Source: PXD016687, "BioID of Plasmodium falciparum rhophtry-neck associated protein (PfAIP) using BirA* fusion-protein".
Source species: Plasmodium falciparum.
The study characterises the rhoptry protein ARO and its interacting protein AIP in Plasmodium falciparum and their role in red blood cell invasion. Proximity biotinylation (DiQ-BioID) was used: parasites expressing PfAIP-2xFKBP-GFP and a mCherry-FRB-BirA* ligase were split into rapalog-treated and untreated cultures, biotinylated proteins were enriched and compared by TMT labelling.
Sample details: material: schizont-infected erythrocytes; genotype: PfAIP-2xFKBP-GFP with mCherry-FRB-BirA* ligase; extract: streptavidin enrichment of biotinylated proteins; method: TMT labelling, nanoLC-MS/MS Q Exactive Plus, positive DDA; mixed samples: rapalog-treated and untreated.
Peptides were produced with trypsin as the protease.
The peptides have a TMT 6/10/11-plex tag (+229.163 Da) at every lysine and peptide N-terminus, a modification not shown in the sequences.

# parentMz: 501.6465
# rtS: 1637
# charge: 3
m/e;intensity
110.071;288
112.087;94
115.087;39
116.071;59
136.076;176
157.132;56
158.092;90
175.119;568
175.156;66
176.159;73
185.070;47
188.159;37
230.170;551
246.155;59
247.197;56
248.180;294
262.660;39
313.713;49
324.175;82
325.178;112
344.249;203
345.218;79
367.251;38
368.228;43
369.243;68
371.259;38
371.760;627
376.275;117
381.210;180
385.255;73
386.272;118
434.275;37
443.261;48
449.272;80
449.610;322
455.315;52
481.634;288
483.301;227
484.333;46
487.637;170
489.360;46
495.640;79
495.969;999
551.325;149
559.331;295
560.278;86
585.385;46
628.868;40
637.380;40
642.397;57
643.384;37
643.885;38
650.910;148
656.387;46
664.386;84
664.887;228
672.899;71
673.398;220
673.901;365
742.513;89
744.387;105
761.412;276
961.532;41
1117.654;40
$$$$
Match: RPYDKPLR [fairly high, 90%]
Calculated monoisotopic mass: 1501.9135 Da | Mass error: +2.8 ppm | Share of listed intensity explained: 50% | Cleavages seen: 4 of 7 | Source protein: Elongation factor 1-alpha (A0A2P1JI60) | Location: 226-233 | Protein's organism: Plasmodium falciparum
Explained peaks:
mz,ion
175.119,y1
385.255,y3
742.513,y4
371.760,y4^2
1117.654,y7
559.331,y7^2
386.272,b1
761.412,b4
381.210,b4^2
158.092,y1-17
368.228,y3-17
744.387,b4-17
551.325,b5-17^2
656.387,b7-17^2
495.640,p-18^3
495.969,p-17^3
455.315,int KP
112.087,imm R-17
136.076,imm Y
230.170,cleaved tag